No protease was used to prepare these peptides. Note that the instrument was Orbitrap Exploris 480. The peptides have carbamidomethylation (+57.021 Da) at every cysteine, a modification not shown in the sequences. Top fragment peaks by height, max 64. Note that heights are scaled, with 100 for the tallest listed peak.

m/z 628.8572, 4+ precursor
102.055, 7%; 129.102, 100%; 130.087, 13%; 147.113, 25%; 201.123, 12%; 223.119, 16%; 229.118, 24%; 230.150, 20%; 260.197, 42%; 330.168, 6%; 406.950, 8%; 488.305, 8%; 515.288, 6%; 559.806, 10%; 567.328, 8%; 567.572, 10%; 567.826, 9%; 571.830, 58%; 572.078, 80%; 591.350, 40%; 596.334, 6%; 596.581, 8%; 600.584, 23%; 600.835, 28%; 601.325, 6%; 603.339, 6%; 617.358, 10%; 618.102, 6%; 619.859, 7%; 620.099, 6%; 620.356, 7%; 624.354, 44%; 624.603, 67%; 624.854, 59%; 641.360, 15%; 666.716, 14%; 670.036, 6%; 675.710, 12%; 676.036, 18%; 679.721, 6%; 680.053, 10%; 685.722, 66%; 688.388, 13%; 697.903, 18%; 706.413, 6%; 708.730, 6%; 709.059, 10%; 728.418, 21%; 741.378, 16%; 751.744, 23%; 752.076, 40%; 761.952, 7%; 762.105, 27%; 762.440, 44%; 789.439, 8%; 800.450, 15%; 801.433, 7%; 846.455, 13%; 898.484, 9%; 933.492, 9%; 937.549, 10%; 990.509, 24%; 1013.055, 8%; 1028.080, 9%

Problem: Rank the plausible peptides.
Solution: LDTKGPEIRTGLIKGSGTAEVELK (0.99)

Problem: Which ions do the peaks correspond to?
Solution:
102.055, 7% [immonium E]; 129.102, 100% [y1-H2O]; 130.087, 13% [y1-NH3]; 147.113, 25% [y1]; 201.123, 12% [a2]; 223.119, 16% [?]; 229.118, 24% [b2]; 230.150, 20% [internal-TK]; 260.197, 42% [y2]; 330.168, 6% [b3]; 406.950, 8% [?]; 488.305, 8% [y4]; 515.288, 6% [b5]; 559.806, 10% [y11++]; 567.328, 8% [?]; 567.572, 10% [?]; 567.826, 9% [?]; 571.830, 58% [y22++++]; 572.078, 80% [y22++++ iso1]; 591.350, 40% [y17+++]; 596.334, 6% [?]; 596.581, 8% [?]; 600.584, 23% [y23++++]; 600.835, 28% [y23++++ iso1]; 601.325, 6% [?]; 603.339, 6% [?]; 617.358, 10% [y5]; 618.102, 6% [?]; 619.859, 7% [?]; 620.099, 6% [?]; 620.356, 7% [?]; 624.354, 44% [prec-H2O++++]; 624.603, 67% [prec-NH3++++]; 624.854, 59% [prec-NH3++++ iso1]; 641.360, 15% [b12++]; 666.716, 14% [y19+++]; 670.036, 6% [?]; 675.710, 12% [b20+++]; 676.036, 18% [?]; 679.721, 6% [?]; 680.053, 10% [?]; 685.722, 66% [y20+++]; 688.388, 13% [y6]; 697.903, 18% [b13++]; 706.413, 6% [?]; 708.730, 6% [b21+++]; 709.059, 10% [b21+++ iso1]; 728.418, 21% [y21+++]; 741.378, 16% [b7]; 751.744, 23% [b22+++]; 752.076, 40% [b22+++ iso1]; 761.952, 7% [b14++]; 762.105, 27% [y22+++]; 762.440, 44% [y22+++ iso1]; 789.439, 8% [y7]; 800.450, 15% [y23+++]; 801.433, 7% [?]; 846.455, 13% [y8]; 898.484, 9% [?]; 933.492, 9% [y9]; 937.549, 10% [?]; 990.509, 24% [y10]; 1013.055, 8% [b20++]; 1028.080, 9% [y20++]